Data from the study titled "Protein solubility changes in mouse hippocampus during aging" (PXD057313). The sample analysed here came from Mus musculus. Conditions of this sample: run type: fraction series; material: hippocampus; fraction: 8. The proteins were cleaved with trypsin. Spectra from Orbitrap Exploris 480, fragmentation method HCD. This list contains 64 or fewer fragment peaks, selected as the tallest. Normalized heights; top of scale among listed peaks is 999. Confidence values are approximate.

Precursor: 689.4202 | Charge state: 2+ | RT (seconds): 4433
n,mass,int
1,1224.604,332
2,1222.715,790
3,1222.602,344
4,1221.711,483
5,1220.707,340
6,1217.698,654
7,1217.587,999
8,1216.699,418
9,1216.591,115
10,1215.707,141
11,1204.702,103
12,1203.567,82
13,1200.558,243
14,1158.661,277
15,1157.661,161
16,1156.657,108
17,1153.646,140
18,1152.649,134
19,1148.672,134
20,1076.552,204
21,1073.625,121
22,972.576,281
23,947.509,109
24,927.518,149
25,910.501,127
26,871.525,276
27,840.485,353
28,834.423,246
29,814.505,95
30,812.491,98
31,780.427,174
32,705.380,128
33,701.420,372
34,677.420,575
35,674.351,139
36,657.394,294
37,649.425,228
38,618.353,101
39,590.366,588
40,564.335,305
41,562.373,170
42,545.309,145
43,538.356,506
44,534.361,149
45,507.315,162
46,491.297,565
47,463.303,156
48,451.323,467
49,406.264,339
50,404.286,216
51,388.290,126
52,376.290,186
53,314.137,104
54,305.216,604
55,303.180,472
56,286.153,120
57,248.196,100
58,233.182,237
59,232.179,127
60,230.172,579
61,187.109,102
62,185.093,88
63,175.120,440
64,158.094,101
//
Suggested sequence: [+304.2071]-TTGLYSK[+304.2071]
Conf.: high, 99%
Mods: a TMTpro tag on the N-terminus and a TMTpro tag on K7
Elemental formula: C50[13C]14H106N10[15N]4O18
Calculated monoisotopic mass: 1376.8161 Da
Share of listed intensity explained: 28%
Cleavages seen: 6 of 6
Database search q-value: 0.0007
Protein match: Carboxypeptidase D (Cpd, O89001)
Measured neutral mass: 1376.826 Da
Peaks accounted for: {"tag ion": 305.216, "b1": 406.264, "y1": 451.323, "b2": 507.315, "y2": 538.356, "b3": 564.335, "a4": 649.425, "b4": 677.420, "y3": 701.420, "a5": 812.491, "y4": 814.505, "b5": 840.485, "y5": 871.525, "b6": 927.518, "y6": 972.576}